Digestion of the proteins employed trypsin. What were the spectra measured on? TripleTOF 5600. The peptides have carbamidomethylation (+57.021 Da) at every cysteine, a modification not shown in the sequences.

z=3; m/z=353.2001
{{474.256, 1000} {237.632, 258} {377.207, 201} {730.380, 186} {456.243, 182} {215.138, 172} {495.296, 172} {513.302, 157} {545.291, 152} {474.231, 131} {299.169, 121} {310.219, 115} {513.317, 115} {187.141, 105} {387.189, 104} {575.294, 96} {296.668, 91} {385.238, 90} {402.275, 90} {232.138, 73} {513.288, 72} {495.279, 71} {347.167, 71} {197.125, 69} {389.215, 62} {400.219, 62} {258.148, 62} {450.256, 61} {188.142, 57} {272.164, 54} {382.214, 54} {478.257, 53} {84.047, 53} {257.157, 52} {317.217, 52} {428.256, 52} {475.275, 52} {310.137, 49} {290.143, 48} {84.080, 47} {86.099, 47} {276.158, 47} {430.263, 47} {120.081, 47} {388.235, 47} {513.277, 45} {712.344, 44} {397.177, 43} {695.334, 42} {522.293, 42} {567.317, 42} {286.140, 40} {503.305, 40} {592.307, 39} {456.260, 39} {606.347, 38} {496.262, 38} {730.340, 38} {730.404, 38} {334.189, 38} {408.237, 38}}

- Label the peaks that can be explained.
  276.158 y2 +EK
377.207 y3 +T
474.256 y4 +P
237.632 y4++
545.291 y5 +A
730.380 y7 +GQ
215.138 b2 +IT
385.238 b4 +IG
513.302 b5 +Q
258.148 y2-H2O
456.243 y4-H2O
197.125 b2-H2O
495.296 b5-H2O
567.317 b6-NH3
187.141 a2
299.169 IGQ internal
400.219 TIGQ internal
84.080 imm K-NH3
86.099 imm L/I

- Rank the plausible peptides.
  {"ITIGQAPTEK": "99%"}